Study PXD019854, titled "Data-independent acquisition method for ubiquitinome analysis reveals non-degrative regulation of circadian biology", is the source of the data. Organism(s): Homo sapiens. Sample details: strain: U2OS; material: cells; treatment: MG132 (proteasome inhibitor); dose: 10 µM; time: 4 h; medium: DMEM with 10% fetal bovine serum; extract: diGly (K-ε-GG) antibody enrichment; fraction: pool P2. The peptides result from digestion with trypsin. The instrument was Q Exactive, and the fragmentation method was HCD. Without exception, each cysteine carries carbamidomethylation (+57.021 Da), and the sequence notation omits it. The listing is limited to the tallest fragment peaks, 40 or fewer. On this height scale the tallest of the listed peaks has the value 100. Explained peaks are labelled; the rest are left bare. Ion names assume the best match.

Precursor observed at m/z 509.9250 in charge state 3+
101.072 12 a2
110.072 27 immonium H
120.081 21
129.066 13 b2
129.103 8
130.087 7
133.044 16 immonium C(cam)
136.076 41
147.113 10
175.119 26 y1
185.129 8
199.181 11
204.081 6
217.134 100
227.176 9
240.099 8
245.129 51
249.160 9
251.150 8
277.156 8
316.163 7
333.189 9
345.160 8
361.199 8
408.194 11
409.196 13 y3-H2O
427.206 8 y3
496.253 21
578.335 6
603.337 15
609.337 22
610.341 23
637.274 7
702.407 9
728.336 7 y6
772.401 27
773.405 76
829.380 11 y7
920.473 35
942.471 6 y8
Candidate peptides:
  GACALLLTSVDHDR, highly likely, 90%
PTMs: only the fixed ones
Elemental formula: C63H106N20O22S
Theoretical neutral mass: 1526.7511 Da
Error: +1.3 ppm
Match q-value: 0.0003
From protein: Rho GTPase-activating protein 7 (DLC1, Q96QB1)
Species: Homo sapiens
Precursor neutral mass: 1526.753 Da
Residues whose order the peaks leave open: G1-A2, C3-L6, S9-D11, H12-D13